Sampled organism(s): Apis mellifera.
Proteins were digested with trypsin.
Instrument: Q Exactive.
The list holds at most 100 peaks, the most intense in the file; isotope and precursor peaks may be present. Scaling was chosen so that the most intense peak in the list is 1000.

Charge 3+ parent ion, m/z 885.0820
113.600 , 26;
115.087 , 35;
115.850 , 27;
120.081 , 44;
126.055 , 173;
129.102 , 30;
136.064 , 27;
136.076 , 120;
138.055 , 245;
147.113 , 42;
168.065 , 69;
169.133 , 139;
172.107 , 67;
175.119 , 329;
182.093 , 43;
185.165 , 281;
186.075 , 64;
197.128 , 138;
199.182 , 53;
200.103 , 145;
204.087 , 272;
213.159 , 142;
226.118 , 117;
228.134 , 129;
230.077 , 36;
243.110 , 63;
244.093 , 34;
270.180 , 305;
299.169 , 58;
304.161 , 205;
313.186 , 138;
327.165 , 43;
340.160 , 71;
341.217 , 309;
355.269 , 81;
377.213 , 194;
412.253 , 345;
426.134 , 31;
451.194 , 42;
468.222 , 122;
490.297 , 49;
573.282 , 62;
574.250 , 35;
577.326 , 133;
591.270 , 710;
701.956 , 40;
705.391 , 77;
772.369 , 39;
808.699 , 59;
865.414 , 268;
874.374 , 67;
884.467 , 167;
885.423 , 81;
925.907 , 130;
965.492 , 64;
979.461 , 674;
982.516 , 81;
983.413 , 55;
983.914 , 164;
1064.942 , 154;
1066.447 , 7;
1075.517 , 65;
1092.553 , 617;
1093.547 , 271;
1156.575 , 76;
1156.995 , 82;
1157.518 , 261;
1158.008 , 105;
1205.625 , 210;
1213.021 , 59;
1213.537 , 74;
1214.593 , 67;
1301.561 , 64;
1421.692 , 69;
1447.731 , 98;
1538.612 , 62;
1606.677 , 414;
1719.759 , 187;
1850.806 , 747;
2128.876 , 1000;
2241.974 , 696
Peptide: IVQAIYDMLGAC(cam)SSNRPADSAEER - 99%
Modifications: carbamidomethylation on C12; Elemental formula: C109H177N33O40S2; Monoisotopic mass: 2652.2272 Da; Precursor error: -1.1 ppm; Explained intensity: 51%; Backbone bonds with an ion: 13 of 23; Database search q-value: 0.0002; Protein match: Neuronal calcium sensor 2 (LOC726283, A0A7M7KZS4); Neutral mass: 2652.224 Da; Order taken from the database: I1-V2, G10-R16, P17-D19, A21-E22
Assignments: Imm-Y 136.076, internal QA-28 172.107, y1 175.119, a2 185.165, internal QA 200.103, b2 213.159, internal VQ 228.134, internal VQA 299.169, y2 304.161, internal QAI 313.186, b3 341.217, b4 412.253, y5-17 574.250, y5 591.270, y8 874.374, y17^2+ 925.907, y18^2+ 983.413, y19^2+ 1064.942, b20^2+ 1075.517, y21^2+ 1156.995, y11-18 1213.537, y12-17 1301.561, y15 1606.677, y16 1719.759, y17 1850.806, y19 2128.876, y20 2241.974
Looks chimeric with: VGIIGGSGLNNPQNQILNC(cam)QSITTR/3 at m/z 885.46, with b3 270.180, y3 377.213, y4 490.297, y5 577.326, y7 865.414, y8 979.461, y10 1205.625, y12 1447.731